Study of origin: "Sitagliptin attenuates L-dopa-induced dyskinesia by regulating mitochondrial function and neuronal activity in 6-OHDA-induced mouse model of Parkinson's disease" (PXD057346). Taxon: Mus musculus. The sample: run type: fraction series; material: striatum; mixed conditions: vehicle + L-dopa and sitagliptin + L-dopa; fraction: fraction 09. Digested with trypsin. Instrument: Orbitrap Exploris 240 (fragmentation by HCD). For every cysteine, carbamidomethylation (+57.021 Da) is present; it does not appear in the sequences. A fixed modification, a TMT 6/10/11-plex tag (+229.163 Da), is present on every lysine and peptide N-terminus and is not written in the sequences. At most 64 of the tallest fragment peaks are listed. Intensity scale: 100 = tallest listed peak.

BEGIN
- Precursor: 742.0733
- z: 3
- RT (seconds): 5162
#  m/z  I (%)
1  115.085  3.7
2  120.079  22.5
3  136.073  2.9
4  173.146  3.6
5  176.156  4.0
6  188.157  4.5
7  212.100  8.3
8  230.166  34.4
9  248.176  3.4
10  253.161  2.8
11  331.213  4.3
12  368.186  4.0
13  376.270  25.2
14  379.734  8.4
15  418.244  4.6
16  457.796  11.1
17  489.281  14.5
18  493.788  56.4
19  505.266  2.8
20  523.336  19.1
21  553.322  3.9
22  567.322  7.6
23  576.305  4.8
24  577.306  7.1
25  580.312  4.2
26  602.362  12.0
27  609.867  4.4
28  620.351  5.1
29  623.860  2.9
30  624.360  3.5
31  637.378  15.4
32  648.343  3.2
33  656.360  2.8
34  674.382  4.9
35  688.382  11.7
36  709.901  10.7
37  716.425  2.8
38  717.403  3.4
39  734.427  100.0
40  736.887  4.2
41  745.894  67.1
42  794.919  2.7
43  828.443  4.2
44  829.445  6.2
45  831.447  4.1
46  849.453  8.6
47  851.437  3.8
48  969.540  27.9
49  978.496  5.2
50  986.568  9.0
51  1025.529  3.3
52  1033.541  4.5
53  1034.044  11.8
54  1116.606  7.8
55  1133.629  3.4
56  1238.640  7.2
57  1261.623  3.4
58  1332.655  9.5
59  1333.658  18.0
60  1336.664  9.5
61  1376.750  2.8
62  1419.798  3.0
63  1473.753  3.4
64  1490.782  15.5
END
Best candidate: TSALRLDFIEDPNFK, probability 0.99
Modifications: only the fixed ones | Chemical formula: C96[13C]8H164N22[15N]2O29 | Share of listed intensity explained: 76% | Backbone bonds with an ion: 13 of 14 | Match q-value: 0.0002 | Protein match: Voltage-dependent calcium channel subunit alpha-2/delta-2 (Cacna2d2, Q6PHS9) | Observed mass: 2223.198 Da | Order taken from the database: L6-D7
What each peak is: 120.079: Imm-F; 212.100: int(PN); 230.166: tag ion; 331.213: b1; 376.270: y1; 379.734: b5²⁺; 418.244: b2; 489.281: b3; 493.788: b7²⁺; 523.336: y2; 567.322: b8²⁺; 602.362: b4; 620.351: y3-NH3; 623.860: b9²⁺; 624.360: b9²⁺ M+1; 637.378: y3; 688.382: b10²⁺; 717.403: y4-NH3; 734.427: y4; 736.887: b11-H2O²⁺; 745.894: b11²⁺; 831.447: y5-H2O; 849.453: y5; 851.437: b13²⁺; 969.540: b7-NH3; 978.496: y6; 986.568: b7; 1116.606: b8-NH3; 1133.629: b8; 1238.640: y8; 1473.753: b11-NH3; 1490.782: b11